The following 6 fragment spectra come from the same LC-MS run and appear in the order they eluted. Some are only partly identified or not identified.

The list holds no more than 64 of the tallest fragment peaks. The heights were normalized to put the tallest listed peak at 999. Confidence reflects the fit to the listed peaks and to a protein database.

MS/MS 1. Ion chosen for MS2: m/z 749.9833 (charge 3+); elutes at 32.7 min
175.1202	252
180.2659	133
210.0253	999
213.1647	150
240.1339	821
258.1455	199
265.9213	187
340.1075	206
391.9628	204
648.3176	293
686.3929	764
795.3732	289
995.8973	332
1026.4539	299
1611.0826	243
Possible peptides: {"EKC[Carbamidomethyl]C[Carbamidomethyl]AAEDKEAC[Carbamidomethyl]FTEEAAK picked at isotope +1": 0.60}
Peak identities: 648.3176: y6, 795.3732: y7, 1026.4539: y9, 258.1455: b2, 240.1339: b2-H2O

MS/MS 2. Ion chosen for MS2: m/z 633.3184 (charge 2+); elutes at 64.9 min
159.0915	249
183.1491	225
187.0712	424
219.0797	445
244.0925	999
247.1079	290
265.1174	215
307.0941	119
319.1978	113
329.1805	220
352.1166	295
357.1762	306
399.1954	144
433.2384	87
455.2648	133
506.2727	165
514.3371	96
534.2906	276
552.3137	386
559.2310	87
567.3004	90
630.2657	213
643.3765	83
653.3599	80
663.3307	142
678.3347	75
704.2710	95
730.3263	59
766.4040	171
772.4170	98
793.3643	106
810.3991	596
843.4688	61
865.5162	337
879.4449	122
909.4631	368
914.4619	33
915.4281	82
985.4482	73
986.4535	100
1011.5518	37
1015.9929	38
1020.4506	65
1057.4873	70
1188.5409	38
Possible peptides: {"DAGLVFETNTAK": 0.99}
Modified residues: none
Elemental formula: C55H88N14O20
Explained intensity: 44%
Bonds covered: 8 of 11
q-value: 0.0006
Peak identities: 319.1978: y3, 433.2384: y4, 534.2906: y5, 663.3307: y6, 810.3991: y7, 909.4631: y8, 187.0712: b2, 244.0925: b3, 357.1762: b4, 793.3643: y7-NH3, 567.3004: y11-NH3^2, 329.1805: a4

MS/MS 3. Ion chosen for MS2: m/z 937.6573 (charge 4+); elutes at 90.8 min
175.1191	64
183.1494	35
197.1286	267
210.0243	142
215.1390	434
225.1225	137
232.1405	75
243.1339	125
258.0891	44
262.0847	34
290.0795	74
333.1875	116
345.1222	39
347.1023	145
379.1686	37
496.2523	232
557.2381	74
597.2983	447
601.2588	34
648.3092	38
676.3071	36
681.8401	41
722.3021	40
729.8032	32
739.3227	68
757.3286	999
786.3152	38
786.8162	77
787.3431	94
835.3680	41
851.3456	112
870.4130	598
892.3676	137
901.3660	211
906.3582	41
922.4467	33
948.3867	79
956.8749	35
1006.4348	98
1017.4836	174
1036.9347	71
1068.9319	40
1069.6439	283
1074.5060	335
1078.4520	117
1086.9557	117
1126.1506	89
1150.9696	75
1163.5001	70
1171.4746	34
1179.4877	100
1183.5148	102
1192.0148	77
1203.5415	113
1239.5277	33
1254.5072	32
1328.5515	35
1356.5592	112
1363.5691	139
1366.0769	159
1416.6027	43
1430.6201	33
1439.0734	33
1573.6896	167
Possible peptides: {"EIEPC[Carbamidomethyl]SPPSRFDC[Carbamidomethyl]THEETPLC[Carbamidomethyl]EGFLC[Carbamidomethyl]TYTGR picked at isotope +2": 0.90}
Modified residues: carbamidomethylation on C5, carbamidomethylation on C13, carbamidomethylation on C21 and carbamidomethylation on C26
Elemental formula: C158H237N43O55S4
Explained intensity: 63%
Bonds covered: 13 of 30
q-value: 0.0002
From protein: Complement component C8 beta chain (c8b, A0A1S3R506)
Location: 753-783
Peak identities: 175.1191: y1, 232.1405: y2, 333.1875: y3, 496.2523: y4, 597.2983: y5, 757.3286: y6, 379.1686: y6^2, 870.4130: y7, 1017.4836: y8, 1074.5060: y9, 1203.5415: y10, 1363.5691: y11, 243.1339: b2, 1086.9557: b18^2, 1192.0148: b20^2, 739.3227: y6-H2O, 1366.0769: y22-H2O^2, 225.1225: b2-H2O, 1183.5148: b20-NH3^2, 1356.5592: b23-NH3^2, 215.1390: a2, 258.0891: internal PC[Carbamidomethyl], 262.0847: internal C[Carbamidomethyl]T, 290.0795: internal C[Carbamidomethyl]E, 345.1222: internal PC[Carbamidomethyl]S, 347.1023: internal C[Carbamidomethyl]EG, 557.2381: internal PLC[Carbamidomethyl]EG

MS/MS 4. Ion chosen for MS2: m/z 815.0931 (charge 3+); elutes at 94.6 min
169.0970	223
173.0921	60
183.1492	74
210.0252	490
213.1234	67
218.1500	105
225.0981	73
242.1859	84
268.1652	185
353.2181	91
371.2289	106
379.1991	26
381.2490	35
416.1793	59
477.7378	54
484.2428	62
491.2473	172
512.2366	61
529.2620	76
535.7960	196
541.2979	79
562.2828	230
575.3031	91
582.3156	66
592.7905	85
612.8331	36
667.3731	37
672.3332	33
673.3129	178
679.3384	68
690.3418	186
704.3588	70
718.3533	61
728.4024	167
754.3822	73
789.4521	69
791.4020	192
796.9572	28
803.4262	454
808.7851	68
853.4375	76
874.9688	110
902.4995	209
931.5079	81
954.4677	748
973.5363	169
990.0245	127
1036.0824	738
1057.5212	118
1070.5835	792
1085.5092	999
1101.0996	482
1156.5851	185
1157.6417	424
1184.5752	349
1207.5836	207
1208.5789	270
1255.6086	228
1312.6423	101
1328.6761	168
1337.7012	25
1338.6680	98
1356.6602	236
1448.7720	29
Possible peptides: {"QETPRPVYMVATPAVIQAGSEAK": 0.90}
Modified residues: none
Elemental formula: C107H175N29O34S
Explained intensity: 53%
Bonds covered: 8 of 22
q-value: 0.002
From protein: Alpha-2-macroglobulin (LOC106580921, A0A1S3NRT6)
Location: 24-46
Peak identities: 218.1500: y2, 491.2473: y5, 562.2828: y6, 690.3418: y7, 803.4262: y8, 902.4995: y9, 973.5363: y10, 1070.5835: y11, 535.7960: y11^2, 672.3332: y7-H2O, 673.3129: y7-NH3, 612.8331: y13-H2O^2, 791.4020: b7-NH3, 954.4677: b8-NH3, 477.7378: b8-NH3^2, 1085.5092: b9-NH3, 1184.5752: b10-NH3, 592.7905: b10-NH3^2, 1255.6086: b11-NH3, 1356.6602: b12-NH3, 169.0970: internal PA, 173.0921: internal AT, 268.1652: internal PAV, 381.2490: internal PAVI

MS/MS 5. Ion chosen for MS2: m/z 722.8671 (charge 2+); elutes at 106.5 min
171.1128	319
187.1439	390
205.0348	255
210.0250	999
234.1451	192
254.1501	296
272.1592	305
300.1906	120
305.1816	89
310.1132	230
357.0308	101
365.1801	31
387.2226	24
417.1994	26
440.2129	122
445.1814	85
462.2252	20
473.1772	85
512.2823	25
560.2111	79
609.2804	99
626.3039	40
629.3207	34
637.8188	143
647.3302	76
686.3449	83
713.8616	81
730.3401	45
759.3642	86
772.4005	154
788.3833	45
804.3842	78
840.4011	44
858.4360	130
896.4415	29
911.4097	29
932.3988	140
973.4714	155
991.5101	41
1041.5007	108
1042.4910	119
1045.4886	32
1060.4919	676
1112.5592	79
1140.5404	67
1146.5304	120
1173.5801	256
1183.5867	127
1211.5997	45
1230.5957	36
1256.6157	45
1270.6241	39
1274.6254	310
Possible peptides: {"AVTISDVITSMASK and a sodium ion in place of a proton (+21.982 Da), position not fixed by the fragments": 0.90}
Peak identities: 234.1451: y2, 305.1816: y3, 973.4714: y9, 1060.4919: y10, 1173.5801: y11, 1274.6254: y12, 637.8188: y12^2, 171.1128: b2, 272.1592: b3, 609.2804: b6, 1140.5404: b11, 1211.5997: b12, 1042.4910: y10-H2O, 1256.6157: y12-H2O, 254.1501: b3-H2O, 991.5101: b10-H2O, 1112.5592: a11, 713.8616: precursor-H2O^2

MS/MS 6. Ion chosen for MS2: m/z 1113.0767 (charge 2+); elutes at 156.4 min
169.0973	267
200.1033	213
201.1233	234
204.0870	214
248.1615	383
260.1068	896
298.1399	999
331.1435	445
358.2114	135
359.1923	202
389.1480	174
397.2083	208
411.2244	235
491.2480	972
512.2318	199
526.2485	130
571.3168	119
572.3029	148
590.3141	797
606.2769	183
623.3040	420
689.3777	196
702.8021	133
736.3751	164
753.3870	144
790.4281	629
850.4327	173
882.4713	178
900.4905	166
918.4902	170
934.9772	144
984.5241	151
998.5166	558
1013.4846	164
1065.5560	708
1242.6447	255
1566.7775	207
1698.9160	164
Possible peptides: {"DIPAEIETLTKYFQDAIEK picked at isotope +1": 0.90}
Modified residues: none
Elemental formula: C101H158N22O34
Explained intensity: 32%
Bonds covered: 6 of 18
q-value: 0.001
From protein: Type-4 ice-structuring protein LS-12 (AFP4, B9EPP5)
Location: 26-44
Peak identities: 850.4327: y7, 1013.4846: y8, 1242.6447: y10, 1698.9160: y14, 998.5166: y17^2, 397.2083: b4, 526.2485: b5, 1065.5560: b10-H2O, 201.1233: a2, 298.1399: internal PAE, 411.2244: internal IPAE

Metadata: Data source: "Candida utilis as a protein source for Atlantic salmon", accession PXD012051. Derived from Salmo salar. The sample: material: blood plasma. The peptides come from proteins digested with trypsin. The instrument used was Q Exactive.